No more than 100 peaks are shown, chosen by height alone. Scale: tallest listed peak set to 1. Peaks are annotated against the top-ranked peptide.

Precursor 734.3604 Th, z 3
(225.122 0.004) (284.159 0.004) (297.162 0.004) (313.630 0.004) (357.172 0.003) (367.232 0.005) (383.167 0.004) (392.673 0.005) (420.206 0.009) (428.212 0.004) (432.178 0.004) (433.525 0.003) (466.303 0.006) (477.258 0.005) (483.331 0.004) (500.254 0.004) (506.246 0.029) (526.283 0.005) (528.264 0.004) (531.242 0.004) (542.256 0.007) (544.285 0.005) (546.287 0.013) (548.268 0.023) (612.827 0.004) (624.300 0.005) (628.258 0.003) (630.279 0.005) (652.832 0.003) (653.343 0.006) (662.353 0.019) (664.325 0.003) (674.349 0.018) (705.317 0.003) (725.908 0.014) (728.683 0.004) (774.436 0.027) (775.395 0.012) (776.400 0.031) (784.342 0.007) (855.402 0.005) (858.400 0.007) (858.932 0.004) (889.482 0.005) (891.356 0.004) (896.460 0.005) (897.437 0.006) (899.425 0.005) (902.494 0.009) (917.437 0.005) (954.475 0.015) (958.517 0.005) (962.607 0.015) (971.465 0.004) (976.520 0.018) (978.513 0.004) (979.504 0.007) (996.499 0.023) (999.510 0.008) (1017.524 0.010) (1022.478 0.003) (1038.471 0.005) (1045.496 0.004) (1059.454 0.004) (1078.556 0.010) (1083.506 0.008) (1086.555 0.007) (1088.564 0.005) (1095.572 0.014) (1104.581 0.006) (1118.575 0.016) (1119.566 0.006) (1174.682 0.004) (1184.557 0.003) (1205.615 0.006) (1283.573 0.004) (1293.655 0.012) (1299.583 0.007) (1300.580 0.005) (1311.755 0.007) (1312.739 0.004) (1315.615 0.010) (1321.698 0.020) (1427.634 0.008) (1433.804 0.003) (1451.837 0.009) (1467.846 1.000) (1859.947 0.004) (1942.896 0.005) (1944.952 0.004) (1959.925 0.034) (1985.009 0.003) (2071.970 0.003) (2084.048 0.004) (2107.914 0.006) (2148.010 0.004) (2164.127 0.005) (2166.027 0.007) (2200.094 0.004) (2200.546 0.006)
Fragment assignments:
1959.925: y17
774.436: y7
548.268: y5
1118.575: y10
954.475: b17-H2O^2+
1017.524: y9
902.494: y8
420.206: y4
1427.634: b12
1083.506: b9
999.510: y9-H2O
1299.583: b11
784.342: b7
542.256: b9^2+
897.437: b8
899.425: y15-H2O^2+
624.300: b6
1300.580: b11 isotope
1942.896: y17-NH3
392.673: b7^2+
500.254: y9-H2O^2+
728.683: parent-NH3^3+
225.122: b2-NH3
531.242: y5-NH3
971.465: y17-H2O^2+
1184.557: b10
652.832: y11^2+
705.317: b12-H2O^2+
Likeliest peptide: LQSGTHC(+57.02)LWTDQLLQGSEK, low, 60%

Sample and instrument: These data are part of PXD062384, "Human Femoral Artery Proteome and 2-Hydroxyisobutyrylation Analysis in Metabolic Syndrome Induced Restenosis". The analysed material came from Homo sapiens. Digestion: trypsin. Instrument used: timsTOF Pro. Fragment m/z values are singly charged equivalents where a charge could be assigned, and as recorded otherwise.